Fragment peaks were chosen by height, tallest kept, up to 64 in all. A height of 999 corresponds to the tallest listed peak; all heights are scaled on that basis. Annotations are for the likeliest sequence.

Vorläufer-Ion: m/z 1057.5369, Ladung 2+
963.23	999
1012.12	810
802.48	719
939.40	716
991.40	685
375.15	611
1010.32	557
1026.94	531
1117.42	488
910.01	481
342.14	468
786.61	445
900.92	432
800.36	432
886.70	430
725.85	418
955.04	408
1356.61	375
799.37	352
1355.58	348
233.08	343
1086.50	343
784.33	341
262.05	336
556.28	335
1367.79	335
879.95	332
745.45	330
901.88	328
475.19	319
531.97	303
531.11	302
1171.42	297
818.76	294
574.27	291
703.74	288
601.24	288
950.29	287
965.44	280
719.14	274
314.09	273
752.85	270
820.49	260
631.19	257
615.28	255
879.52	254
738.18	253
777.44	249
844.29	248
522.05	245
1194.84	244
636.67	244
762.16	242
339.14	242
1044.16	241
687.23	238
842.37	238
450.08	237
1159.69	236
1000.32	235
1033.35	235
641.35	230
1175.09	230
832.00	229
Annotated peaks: {"y2+": 262.05, "y7+": 745.45, "y8+": 802.48, "y13+": 1355.58, "b3+": 375.15, "y6-NH3+": 631.19, "b5-NH3+": 556.28, "a2+": 233.08}
Top hit: IFNVVGEPVDELGPVGTEDK
Reliability: 90%
Formula: C94H148N22O33
Calculated monoisotopic mass: 2113.0579 Da
Intensity explained: 14%
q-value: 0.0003
Source protein: ATP synthase subunit beta (atpD, Q10Z38)
Taxon: Trichodesmium erythraeum
Measured neutral mass: 2113.059 Da
Stretches of unproven order: I1-N3, V4-E7, P8-L12, P14-E18, D19-K20

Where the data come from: Material from Trichodesmium erythraeum IMS101 was analysed. Sample conditions: strain: IMS101. Cleaved with trypsin. The experiment used Orbitrap Fusion as its mass spectrometer. Fragment tolerance: 0.5 m/z.